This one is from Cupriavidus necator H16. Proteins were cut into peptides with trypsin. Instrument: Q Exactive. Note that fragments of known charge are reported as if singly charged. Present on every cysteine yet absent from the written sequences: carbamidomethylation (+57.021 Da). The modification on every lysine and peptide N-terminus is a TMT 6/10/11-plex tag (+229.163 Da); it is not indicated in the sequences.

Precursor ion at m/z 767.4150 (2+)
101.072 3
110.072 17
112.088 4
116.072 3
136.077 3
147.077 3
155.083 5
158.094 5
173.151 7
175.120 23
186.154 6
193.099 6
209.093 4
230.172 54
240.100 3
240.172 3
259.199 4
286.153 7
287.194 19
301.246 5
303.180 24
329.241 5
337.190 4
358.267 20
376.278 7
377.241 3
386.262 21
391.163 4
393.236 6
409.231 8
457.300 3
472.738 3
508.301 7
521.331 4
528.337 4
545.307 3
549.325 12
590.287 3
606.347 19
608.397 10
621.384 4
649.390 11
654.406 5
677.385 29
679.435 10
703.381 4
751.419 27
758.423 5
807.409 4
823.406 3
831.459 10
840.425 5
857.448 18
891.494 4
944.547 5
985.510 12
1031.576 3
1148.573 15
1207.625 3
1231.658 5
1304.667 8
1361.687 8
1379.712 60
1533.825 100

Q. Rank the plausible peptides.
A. GVYGAPGISAEQR
Assignment confidence: high

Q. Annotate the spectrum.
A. 1533.83: prec, 230.17: cleaved tag, 677.39: b5, 303.18: y2, 175.12: y1, 386.26: b2, 358.27: a2, 606.35: b4, 287.19: b1, 857.45: y8, 1148.57: y11, 549.33: b3, 985.51: y10, 649.39: a5, 831.46: b7, 286.15: y2-NH3, 840.43: y8-NH3, 944.55: b8, 1231.66: b11, 158.09: y1-NH3, 703.38: y6, 259.20: a1, 521.33: a3, 112.09: imm. R-NH3, 1031.58: b9, 136.08: imm. Y, 590.29: y5, 101.07: imm. Q

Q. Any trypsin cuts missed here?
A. Zero missed sites.

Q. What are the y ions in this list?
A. y1, y2, y5, y6, y8, y10 and y11.